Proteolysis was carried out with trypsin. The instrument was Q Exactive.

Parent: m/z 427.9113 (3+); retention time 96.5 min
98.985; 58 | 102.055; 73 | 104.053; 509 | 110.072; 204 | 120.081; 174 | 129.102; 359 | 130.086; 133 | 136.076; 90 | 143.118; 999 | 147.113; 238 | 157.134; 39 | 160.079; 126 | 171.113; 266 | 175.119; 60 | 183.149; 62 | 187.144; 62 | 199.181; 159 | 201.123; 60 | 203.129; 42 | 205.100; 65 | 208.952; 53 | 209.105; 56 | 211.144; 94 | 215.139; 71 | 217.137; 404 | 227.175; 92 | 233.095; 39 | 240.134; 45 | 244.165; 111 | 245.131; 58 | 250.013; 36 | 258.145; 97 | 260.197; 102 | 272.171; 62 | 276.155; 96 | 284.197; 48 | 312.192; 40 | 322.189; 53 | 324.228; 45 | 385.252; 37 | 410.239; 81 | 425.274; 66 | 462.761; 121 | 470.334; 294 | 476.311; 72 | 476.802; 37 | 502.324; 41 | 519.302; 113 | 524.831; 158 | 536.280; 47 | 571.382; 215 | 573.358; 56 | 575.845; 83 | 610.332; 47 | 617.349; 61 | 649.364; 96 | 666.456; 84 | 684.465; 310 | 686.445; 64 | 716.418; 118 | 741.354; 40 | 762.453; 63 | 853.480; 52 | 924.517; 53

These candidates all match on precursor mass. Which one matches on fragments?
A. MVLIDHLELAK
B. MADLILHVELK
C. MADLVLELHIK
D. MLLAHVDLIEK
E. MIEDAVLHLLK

The answer is D.

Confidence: very strong, 99%
Peak annotations: 147.113 (y1 +K), 276.155 (y2 +E), 502.324 (y4 +LI), 617.349 (y5 +D), 716.418 (y6 +V), 853.480 (y7 +H), 924.517 (y8 +A), 462.761 (y8++), 519.302 (y9++ +L), 575.845 (y10++ +L), 245.131 (b2 +ML), 129.102 (y1-H2O), 130.086 (y1-NH3), 258.145 (y2-H2O), 217.137 (a2), 322.189 (int(LAH)), 102.055 (Imm-E), 104.053 (Imm-M), 110.072 (Imm-H)
Probable co-eluting peptide: GLLTPIIK/2 at m/z 427.79, with 171.113 (b2), 260.197 (y2), 284.197 (b3), 470.334 (y4), 571.382 (y5), 684.465 (y6)